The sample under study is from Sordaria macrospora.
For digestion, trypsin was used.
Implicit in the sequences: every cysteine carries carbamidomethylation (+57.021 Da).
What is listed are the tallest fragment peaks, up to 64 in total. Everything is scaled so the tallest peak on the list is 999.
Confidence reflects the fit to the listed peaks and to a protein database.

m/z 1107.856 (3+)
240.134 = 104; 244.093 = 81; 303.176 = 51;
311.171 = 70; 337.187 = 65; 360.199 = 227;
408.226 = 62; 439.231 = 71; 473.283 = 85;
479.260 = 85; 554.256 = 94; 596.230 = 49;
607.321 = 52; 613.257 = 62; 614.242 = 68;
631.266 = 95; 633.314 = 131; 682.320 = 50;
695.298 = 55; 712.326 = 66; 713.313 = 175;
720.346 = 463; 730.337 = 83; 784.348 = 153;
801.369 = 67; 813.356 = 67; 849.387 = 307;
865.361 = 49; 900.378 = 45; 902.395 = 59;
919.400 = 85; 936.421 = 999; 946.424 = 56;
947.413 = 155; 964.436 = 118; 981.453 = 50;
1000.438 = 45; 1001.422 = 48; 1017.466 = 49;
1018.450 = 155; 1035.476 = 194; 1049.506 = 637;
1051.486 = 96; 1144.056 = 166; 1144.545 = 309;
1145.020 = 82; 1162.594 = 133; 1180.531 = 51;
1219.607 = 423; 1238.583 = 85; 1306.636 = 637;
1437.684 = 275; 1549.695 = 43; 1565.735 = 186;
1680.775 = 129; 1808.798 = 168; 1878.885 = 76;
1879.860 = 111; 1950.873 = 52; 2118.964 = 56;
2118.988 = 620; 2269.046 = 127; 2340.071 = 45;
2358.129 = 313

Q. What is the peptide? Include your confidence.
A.
1. NETNTAVAYAPAPAAAQDQMSGLLSESCLGQR (high, 99%)

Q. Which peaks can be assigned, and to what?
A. 240.134 [int APA], 244.093 [b2], 303.176 [y2], 311.171 [int APAA], 337.187 [int APAP], 360.199 [y3], 408.226 [int PAPAA], 439.231 [int PAAAQ], 473.283 [y4], 479.260 [int PAPAAA], 554.256 [int PAAAQD], 613.257 [b6-18], 614.242 [b6-17], 631.266 [b6], 633.314 [y5], 712.326 [b7-18], 713.313 [b7-17], 720.346 [y6], 730.337 [b7], 784.348 [b8-17], 801.369 [b8], 849.387 [y7], 919.400 [y8-17], 936.421 [y8], 946.424 [b9-18], 947.413 [b9-17], 964.436 [b9], 1017.466 [b10-18], 1018.450 [b10-17], 1035.476 [b10], 1049.506 [y9], 1051.486 [y20-17^2+], 1144.056 [y22^2+], 1162.594 [y10], 1219.607 [y11], 1306.636 [y12], 1437.684 [y13], 1565.735 [y14], 1680.775 [y15], 1879.860 [y17], 2118.988 [y20], 2269.046 [y22-18], 2358.129 [y23]